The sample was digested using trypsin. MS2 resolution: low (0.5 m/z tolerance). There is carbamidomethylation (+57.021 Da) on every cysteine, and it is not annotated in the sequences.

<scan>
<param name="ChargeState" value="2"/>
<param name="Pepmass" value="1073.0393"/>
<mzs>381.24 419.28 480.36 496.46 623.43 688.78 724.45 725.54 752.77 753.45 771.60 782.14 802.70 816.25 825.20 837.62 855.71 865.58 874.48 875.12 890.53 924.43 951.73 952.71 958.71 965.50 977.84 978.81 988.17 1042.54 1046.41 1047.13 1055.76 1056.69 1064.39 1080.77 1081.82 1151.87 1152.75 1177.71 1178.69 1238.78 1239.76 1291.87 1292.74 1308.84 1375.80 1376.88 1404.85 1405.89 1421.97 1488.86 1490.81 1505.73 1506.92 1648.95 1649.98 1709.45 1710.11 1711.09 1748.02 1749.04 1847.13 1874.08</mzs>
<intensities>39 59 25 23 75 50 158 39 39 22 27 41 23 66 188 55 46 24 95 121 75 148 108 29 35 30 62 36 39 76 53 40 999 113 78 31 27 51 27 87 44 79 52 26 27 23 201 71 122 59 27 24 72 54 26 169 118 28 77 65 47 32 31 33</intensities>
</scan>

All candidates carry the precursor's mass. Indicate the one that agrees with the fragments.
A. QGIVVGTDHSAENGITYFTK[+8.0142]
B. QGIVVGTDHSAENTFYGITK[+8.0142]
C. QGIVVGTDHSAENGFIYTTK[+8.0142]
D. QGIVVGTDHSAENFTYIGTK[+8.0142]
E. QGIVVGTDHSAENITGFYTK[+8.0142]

Candidate E: QGIVVGTDHSAENITGFYTK[+8.0142]. Matches (b and y ions) = 15 for A, 15 for B, 15 for C, 15 for D and 19 for E.

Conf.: 99%
Annotated peaks:
419.28,y3
623.43,y5
724.45,y6
837.62,y7
951.73,y8
1080.77,y9
1238.78,y11
1375.80,y12
1490.81,y13
1648.95,y15
825.20,y15++
1748.02,y16
874.48,y16++
1847.13,y17
924.43,y17++
1308.84,b13
381.24,b4-NH3
480.36,b5-NH3
753.45,b8-NH3
890.53,b9-NH3
1177.71,b12-NH3
1404.85,b14-NH3
725.54,y6 M+1
952.71,y8 M+1
1081.82,y9 M+1
1178.69,b12-NH3 M+1
1239.76,y11 M+1
1376.88,y12 M+1
1405.89,b14-NH3 M+1
1649.98,y15 M+1
1749.04,y16 M+1